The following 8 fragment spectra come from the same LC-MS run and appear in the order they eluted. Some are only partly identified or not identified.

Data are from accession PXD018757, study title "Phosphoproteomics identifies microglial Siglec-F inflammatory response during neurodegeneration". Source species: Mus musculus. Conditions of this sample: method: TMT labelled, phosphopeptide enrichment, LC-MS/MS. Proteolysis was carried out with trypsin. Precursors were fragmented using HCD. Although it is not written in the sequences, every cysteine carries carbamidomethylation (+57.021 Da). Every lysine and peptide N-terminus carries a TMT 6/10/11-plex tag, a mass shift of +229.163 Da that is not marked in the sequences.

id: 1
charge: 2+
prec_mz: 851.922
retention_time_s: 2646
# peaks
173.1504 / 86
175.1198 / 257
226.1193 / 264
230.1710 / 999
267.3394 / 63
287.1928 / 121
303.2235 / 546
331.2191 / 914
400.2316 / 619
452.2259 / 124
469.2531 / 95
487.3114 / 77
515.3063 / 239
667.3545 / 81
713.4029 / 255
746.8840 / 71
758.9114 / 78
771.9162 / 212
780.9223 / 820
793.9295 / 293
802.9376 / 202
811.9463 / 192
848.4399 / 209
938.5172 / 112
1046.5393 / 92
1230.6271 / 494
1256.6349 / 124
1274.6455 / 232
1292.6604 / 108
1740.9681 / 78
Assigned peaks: y(1) = 175.1198; y(3) = 400.2316; b(1) = 331.2191; b(3) = 515.3063; b(5) = 713.4029; b(7) = 938.5172; y(4)-98 = 469.2531; y(6)-98 = 667.3545; y(12)-98 = 1274.6455; a(1) = 303.2235; a(3) = 487.3114; parent-98(2+) = 802.9376; internal-PQ = 226.1193; cleaved tag = 230.1710
ID: TPSPTPQPTS[Phospho]PQR
Posterior probability: 98%

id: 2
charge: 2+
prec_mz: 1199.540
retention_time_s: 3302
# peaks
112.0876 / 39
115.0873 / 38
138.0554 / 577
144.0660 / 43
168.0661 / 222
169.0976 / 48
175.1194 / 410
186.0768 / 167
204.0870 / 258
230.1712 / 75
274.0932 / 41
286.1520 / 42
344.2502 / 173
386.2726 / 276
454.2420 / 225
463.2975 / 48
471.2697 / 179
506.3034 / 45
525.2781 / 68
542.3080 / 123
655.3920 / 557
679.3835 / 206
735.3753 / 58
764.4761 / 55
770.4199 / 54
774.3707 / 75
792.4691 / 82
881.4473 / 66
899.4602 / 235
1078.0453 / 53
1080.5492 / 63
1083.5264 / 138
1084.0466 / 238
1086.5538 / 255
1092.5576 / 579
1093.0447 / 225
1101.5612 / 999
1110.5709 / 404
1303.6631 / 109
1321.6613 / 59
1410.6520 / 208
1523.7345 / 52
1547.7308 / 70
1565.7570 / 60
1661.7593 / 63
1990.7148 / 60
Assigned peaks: y(1) = 175.1194; y(4) = 471.2697; y(5) = 542.3080; y(6) = 655.3920; y(7) = 770.4199; y(8) = 899.4602; b(1) = 386.2726; y(2)-17 = 286.1520; y(4)-17 = 454.2420; y(5)-17 = 525.2781; y(8)-18 = 881.4473; y(13)-98 = 1410.6520; y(14)-98 = 1523.7345; b(2)-17 = 506.3034; b(4)-98 = 679.3835; b(5)-98 = 792.4691; immonium R-17 = 112.0876; cleaved tag = 230.1712
ID: RHSS[Phospho]LPTES[Phospho]DEDIAPAQR
Posterior probability: 55%
Alternatives: RHS[Phospho]SLPTES[Phospho]DEDIAPAQR (confidence 20%); RHSS[Phospho]LPT[Phospho]ESDEDIAPAQR (confidence 15%); RHS[Phospho]SLPT[Phospho]ESDEDIAPAQR (confidence 5%)
Localization is not certain.

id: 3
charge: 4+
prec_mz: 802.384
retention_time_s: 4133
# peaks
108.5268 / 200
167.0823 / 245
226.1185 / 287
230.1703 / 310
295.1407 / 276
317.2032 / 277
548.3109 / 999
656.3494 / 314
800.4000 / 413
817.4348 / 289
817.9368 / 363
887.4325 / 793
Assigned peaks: y(5) = 656.3494; y(7) = 800.4000; y(8) = 887.4325; b(1) = 317.2032; b(8)-98(2+) = 548.3109; b(13)-98(2+) = 817.4348; internal-PQ = 226.1185; cleaved tag = 230.1703; b(13)-98(2+) 13C = 817.9368
ID: SPSQQRLS[Phospho]PQGQQPVS[Phospho]PQSGSPQQQR
Posterior probability: 45%
Alternatives: SPS[Phospho]QQRLSPQGQQPVS[Phospho]PQSGSPQQQR (confidence 10%)
Localization is not certain.

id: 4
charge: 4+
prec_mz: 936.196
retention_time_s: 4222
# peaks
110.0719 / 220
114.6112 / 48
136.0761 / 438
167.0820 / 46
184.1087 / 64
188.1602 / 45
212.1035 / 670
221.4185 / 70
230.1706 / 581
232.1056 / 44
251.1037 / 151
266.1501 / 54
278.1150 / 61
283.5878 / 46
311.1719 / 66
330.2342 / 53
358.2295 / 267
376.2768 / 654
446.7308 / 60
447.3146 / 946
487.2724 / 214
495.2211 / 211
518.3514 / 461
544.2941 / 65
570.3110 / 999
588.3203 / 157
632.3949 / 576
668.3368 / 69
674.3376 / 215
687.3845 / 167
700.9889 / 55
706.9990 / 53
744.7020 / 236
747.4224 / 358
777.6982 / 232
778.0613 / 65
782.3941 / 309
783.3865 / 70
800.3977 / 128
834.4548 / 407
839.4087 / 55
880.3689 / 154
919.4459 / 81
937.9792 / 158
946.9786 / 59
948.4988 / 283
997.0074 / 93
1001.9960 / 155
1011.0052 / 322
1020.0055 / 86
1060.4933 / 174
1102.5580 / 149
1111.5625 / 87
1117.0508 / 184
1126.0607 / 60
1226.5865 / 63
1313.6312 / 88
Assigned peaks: y(1) = 376.2768; y(2) = 447.3146; y(3) = 518.3514; y(4) = 632.3949; y(5) = 747.4224; y(6) = 834.4548; y(7) = 948.4988; y(8) = 1111.5625; y(9) = 1226.5865; y(10) = 1313.6312; b(1) = 358.2295; b(2) = 487.2724; b(5) = 880.3689; b(15)(3+) = 706.9990; b(3)-98 = 570.3110; b(5)-98 = 782.3941; b(6)-98 = 919.4459; b(8)-98(2+) = 687.3845; b(15)-98(2+) = 1011.0052; a(1) = 330.2342; internal-PN-28 = 184.1087; internal-PN = 212.1035; internal-YN = 278.1150; internal-PNV = 311.1719; immonium H = 110.0719; immonium Y = 136.0761; cleaved tag = 230.1706
ID: QET[Phospho]PDHPKEGASSSEPNVSDYNSDNAAK
Posterior probability: 85%

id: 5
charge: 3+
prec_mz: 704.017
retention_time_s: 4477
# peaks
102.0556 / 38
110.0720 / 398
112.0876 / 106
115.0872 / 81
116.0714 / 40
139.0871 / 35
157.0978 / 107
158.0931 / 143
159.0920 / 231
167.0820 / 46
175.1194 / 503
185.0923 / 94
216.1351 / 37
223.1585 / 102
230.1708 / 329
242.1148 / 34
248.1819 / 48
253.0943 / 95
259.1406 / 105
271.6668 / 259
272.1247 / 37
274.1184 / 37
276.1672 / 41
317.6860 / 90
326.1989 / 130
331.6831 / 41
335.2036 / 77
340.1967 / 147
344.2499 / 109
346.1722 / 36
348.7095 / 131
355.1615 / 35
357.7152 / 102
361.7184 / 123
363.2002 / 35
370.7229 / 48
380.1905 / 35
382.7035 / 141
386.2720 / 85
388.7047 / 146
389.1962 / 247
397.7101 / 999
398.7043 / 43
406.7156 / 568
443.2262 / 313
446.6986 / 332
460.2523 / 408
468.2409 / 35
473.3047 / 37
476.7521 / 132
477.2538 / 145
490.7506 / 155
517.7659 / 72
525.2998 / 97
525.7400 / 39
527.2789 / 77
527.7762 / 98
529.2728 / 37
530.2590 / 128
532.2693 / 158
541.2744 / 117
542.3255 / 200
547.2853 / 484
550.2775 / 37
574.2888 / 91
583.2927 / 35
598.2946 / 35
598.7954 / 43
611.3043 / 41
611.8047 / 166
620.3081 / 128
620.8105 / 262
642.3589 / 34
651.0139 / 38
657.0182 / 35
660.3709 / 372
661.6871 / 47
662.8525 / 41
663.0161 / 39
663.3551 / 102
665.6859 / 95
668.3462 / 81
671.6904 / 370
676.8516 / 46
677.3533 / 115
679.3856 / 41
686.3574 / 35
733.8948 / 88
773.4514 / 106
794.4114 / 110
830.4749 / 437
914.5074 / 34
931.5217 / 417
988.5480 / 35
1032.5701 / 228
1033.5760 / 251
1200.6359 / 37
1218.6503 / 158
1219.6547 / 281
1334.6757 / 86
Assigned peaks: y(1) = 175.1194; y(2) = 276.1672; y(3) = 363.2002; y(4) = 460.2523; y(5) = 547.2853; y(6) = 660.3709; y(7) = 773.4514; y(8) = 830.4749; y(9) = 931.5217; y(10) = 1032.5701; y(11) = 1218.6503; b(1) = 386.2720; b(2) = 473.3047; b(5)(2+) = 446.6986; y(1)-17 = 158.0931; y(2)-17 = 259.1406; y(3)-17 = 346.1722; y(4)-17 = 443.2262; y(5)-18 = 529.2728; y(5)-17 = 530.2590; y(6)-18 = 642.3589; y(11)-18 = 1200.6359; b(3)-98 = 542.3255; b(3)-98(2+) = 271.6668; b(4)-98 = 679.3856; b(4)-98(2+) = 340.1967; b(5)-98 = 794.4114; b(5)-98(2+) = 397.7101; b(6)-98(2+) = 490.7506; b(7)-98(2+) = 541.2744; b(9)-98(2+) = 620.3081; b(10)-98(2+) = 676.8516; internal-SP-28 = 157.0978; internal-SP-18 = 167.0820; internal-SP = 185.0923; internal-HD = 253.0943; internal-SPS = 272.1247; immonium H = 110.0720; immonium R-17 = 112.0876; immonium W = 159.0920; cleaved tag = 230.1708; y(10) 13C = 1033.5760
ID: RSS[Phospho]HDWTTGLLSPSTR
Posterior probability: 95%

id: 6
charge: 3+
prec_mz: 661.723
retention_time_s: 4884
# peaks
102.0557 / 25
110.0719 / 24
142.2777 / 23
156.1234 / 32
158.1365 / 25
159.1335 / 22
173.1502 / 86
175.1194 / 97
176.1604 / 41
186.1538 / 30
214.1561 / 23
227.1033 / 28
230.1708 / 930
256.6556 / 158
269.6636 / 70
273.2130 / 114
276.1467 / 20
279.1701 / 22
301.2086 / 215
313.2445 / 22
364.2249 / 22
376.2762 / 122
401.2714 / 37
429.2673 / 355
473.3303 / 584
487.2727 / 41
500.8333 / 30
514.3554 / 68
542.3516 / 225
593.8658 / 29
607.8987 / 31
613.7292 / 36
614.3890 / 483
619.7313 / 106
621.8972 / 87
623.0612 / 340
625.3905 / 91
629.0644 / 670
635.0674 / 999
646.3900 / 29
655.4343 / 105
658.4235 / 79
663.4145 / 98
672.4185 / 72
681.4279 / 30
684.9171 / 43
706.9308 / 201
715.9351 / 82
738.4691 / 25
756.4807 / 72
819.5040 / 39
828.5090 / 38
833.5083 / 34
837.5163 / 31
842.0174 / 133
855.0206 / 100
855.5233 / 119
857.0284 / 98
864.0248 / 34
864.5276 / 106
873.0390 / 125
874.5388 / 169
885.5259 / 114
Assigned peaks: y(1) = 376.2762; y(2) = 473.3303; b(1) = 301.2086; b(2) = 429.2673; b(3) = 542.3516; b(4) = 655.4343; b(5) = 756.4807; b(6) = 885.5259; b(7)(2+) = 621.8972; b(8)(2+) = 672.4185; y(5)-98(2+) = 500.8333; b(5)-18 = 738.4691; b(8)-18(2+) = 663.4145; b(9)-98(2+) = 706.9308; a(1) = 273.2130; a(2) = 401.2714; a(3) = 514.3554; parent-98(3+) = 629.0644; immonium E = 102.0557; cleaved tag = 230.1708
ID: AQIITEKTS[Phospho]PK
Posterior probability: 55%
Alternatives: AQIITEKT[Phospho]SPK (confidence 45%)
Localization is not certain.

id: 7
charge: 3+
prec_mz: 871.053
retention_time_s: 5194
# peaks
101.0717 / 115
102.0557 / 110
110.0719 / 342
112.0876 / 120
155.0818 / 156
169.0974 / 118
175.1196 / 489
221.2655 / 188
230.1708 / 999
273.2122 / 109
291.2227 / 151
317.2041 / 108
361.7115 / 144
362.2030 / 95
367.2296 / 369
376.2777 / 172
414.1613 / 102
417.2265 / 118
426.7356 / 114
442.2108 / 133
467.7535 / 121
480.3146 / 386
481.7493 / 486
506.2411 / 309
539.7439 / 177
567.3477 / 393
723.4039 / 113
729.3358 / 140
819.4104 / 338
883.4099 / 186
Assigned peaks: y(1) = 175.1196; y(4) = 506.2411; y(7)(2+) = 414.1613; b(1) = 367.2296; b(2) = 480.3146; b(3) = 567.3477; b(7)(2+) = 539.7439; y(7)-98 = 729.3358; y(9)-98 = 883.4099; y(9)-98(2+) = 442.2108; b(5)-98 = 723.4039; b(5)-98(2+) = 362.2030; internal-GP = 155.0818; immonium Q = 101.0717; immonium E = 102.0557; immonium H = 110.0719; immonium R-17 = 112.0876; cleaved tag = 230.1708
ID: HISSS[Phospho]QELLGDGPPGPGS[Phospho]PM[Oxidation]SR
Posterior probability: 60%
Alternatives: HISS[Phospho]SQELLGDGPPGPGS[Phospho]PM[Oxidation]SR (confidence 25%)
Localization is not certain.

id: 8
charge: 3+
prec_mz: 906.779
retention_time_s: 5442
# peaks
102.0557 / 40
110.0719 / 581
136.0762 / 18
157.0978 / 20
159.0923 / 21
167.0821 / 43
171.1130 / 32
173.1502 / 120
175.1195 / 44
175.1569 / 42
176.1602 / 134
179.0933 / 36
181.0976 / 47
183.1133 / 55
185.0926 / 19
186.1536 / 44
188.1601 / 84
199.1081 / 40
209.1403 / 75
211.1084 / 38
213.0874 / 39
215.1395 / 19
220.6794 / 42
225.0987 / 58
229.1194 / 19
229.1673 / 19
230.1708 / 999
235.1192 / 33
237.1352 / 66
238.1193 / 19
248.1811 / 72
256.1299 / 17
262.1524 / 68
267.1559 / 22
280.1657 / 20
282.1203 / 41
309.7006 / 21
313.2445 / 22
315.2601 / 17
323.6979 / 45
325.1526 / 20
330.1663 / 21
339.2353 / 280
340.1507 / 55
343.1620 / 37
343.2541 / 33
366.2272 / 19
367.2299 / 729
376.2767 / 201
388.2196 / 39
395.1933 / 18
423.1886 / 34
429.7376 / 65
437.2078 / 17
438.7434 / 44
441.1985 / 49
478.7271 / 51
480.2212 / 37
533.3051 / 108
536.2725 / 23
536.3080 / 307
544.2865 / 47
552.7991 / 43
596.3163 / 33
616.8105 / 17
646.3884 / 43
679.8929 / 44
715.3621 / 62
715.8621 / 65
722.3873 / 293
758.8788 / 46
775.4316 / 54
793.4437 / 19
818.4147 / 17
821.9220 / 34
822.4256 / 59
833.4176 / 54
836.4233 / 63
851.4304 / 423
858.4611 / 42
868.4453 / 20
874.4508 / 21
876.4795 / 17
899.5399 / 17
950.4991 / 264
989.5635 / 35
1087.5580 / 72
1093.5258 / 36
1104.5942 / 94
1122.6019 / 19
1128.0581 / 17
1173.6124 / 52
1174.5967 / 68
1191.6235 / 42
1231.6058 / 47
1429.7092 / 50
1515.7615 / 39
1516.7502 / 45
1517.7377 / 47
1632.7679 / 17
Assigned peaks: y(1) = 376.2767; y(2) = 536.3080; y(3) = 722.3873; y(4) = 851.4304; y(5) = 950.4991; y(6)(2+) = 544.2865; y(7) = 1174.5967; y(8) = 1231.6058; y(10) = 1429.7092; y(10)(2+) = 715.3621; y(11) = 1516.7502; y(11)(2+) = 758.8788; b(1) = 367.2299; b(5)(2+) = 437.2078; b(7) = 1087.5580; y(4)-18 = 833.4176; b(3)-98 = 533.3051; b(3)-98(2+) = 267.1559; b(4)-98 = 646.3884; b(4)-98(2+) = 323.6979; b(5)-98 = 775.4316; b(5)-98(2+) = 388.2196; b(6)-98 = 876.4795; b(6)-98(2+) = 438.7434; b(6)-18(2+) = 478.7271; b(7)-98 = 989.5635; b(8)-98 = 1104.5942; b(8)-98(2+) = 552.7991; b(9)-98 = 1191.6235; b(9)-98(2+) = 596.3163; a(1) = 339.2353; internal-SP-28 = 157.0978; internal-SP-18 = 167.0821; internal-PT-28 = 171.1130; internal-PT-18 = 181.0976; internal-SP = 185.0926; internal-PT = 199.1081; internal-HV-28 = 209.1403; internal-TL = 215.1395; internal-SH = 225.0987; internal-LD = 229.1194; internal-HV = 237.1352; internal-PTG-18 = 238.1193; internal-PTG = 256.1299; internal-GSH = 282.1203; internal-TLD = 330.1663; internal-SPTG = 343.1620; internal-PTGSH = 480.2212; immonium E = 102.0557; immonium H = 110.0719; immonium W = 159.0923; cleaved tag = 230.1708; y(10)(2+) 13C = 715.8621
ID: HPS[Phospho]IETLDSPTGSHVEWCK
Posterior probability: 98%